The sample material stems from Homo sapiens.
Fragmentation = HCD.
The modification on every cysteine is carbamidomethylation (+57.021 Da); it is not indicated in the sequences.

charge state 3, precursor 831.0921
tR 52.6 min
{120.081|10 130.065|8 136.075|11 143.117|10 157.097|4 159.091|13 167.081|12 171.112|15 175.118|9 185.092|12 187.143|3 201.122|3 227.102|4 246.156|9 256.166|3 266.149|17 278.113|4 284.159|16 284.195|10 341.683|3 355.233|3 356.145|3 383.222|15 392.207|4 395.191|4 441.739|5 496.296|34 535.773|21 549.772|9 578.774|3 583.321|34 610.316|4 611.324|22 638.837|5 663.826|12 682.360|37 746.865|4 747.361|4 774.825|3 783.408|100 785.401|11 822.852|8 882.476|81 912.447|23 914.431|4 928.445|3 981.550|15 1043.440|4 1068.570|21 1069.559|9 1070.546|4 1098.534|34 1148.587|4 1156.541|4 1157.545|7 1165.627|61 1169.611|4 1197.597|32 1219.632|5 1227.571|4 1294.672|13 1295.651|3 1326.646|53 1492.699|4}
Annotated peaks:
y1 +R 175.12
y2 +A 246.16
y4 +LH 496.30
y5 +D 611.32
y6 +A 682.36
y6 2+ 341.68
y7 +T 783.41
y7 2+ 392.21
y8 +V 882.48
y8 2+ 441.74
y9 +V 981.55
y10 +S 1068.57
y11 +P 1165.63
y11 2+ 583.32
y12 +E 1294.67
b2 +VA 171.11
b3 +L 284.20
b8 912.45
b9 +W 1098.53
b9 2+ 549.77
b10 +V 1197.60
b11 +E 1326.65
b11 2+ 663.83
y12-H2O 2+ 638.84
b13-H2O 1492.70
b13-H2O 2+ 746.87
b13-NH3 2+ 747.36
a2 143.12
a10 1169.61
internal PS-CO 157.10
internal PS-H2O 167.08
internal PS 185.09
internal VT 201.12
internal EP 227.10
internal PSV-H2O 266.15
internal PSV 284.16
F immonium 120.08
W immonium 159.09
Ranked matches:
#1 VALFTDHQWVEPSVVTADLHAR (confidence 0.99)
Modified residues: none | Molecular formula: C113H171N31O33 | Neutral mass: 2490.254 Da